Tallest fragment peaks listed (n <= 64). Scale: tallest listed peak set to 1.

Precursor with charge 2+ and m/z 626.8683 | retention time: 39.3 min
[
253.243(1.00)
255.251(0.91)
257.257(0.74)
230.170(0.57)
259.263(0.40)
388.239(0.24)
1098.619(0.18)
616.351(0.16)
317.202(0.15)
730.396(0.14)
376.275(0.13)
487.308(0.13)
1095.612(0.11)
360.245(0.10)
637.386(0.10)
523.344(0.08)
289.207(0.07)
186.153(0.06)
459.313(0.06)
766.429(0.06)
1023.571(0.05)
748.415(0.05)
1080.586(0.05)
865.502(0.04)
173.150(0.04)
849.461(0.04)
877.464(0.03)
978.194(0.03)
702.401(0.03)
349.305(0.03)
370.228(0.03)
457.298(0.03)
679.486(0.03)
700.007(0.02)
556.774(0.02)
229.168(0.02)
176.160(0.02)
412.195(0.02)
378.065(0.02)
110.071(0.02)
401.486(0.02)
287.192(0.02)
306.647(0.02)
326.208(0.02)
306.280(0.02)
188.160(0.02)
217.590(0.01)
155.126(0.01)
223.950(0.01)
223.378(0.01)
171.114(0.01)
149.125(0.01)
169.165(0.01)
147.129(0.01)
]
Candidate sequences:
#1 [TMT6plex]-SAVENFK[TMT6plex] (confidence 0.99)
Elemental formula: C51[13C]8H95N11[15N]2O16
Calculated monoisotopic mass: 1251.7229 Da
Explained intensity: 35%
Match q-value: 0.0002
Residues the ladder does not order: none
Peak assignments: 376.28 y1 | 523.34 y2 | 637.39 y3 | 766.43 y4 | 865.50 y5 | 317.20 b1 | 388.24 b2 | 487.31 b3 | 616.35 b4 | 730.40 b5 | 877.46 b6 | 748.42 y4-H2O | 370.23 b2-H2O | 289.21 a1 | 360.25 a2 | 459.31 a3 | 702.40 a5 | 849.46 a6 | 230.17 intact tag

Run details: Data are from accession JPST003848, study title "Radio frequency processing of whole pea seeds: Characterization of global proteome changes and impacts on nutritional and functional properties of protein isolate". The sample was prepared from Lathyrus oleraceus subsp. oleraceus. Sample details: material: seed protein isolate. Proteins were digested with trypsin. Acquisition was done on Q Exactive.